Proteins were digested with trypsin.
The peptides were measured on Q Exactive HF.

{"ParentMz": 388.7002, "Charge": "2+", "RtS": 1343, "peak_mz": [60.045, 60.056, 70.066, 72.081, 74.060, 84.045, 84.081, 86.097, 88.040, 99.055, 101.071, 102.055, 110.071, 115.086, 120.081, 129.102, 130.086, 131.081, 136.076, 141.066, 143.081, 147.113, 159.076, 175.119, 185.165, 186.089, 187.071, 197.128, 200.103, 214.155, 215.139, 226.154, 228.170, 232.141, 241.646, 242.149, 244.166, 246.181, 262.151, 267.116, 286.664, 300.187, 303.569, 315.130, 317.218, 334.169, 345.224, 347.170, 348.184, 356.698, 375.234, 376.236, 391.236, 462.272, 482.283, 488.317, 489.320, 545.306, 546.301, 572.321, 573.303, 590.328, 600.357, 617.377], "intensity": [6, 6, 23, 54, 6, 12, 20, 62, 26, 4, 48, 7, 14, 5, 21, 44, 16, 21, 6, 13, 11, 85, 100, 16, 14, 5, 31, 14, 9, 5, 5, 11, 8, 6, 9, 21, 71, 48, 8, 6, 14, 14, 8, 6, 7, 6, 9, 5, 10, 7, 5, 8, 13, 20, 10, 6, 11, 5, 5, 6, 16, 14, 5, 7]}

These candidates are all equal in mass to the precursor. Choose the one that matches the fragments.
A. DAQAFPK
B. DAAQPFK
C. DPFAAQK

The answer is A, DAQAFPK.

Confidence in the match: near certain
Explained peaks:
immonium P	70.07
immonium Q-NH3	84.05
immonium K-NH3	84.08
a1	88.04
immonium Q	101.07
immonium F	120.08
y1-H2O	129.10
y1-NH3	130.09
y1	147.11
a2	159.08
b2	187.07
y2-H2O	226.15
y2	244.17
b3	315.13
internal QAF	347.17
y3	391.24
y4	462.27
y5-NH3	573.30
y5	590.33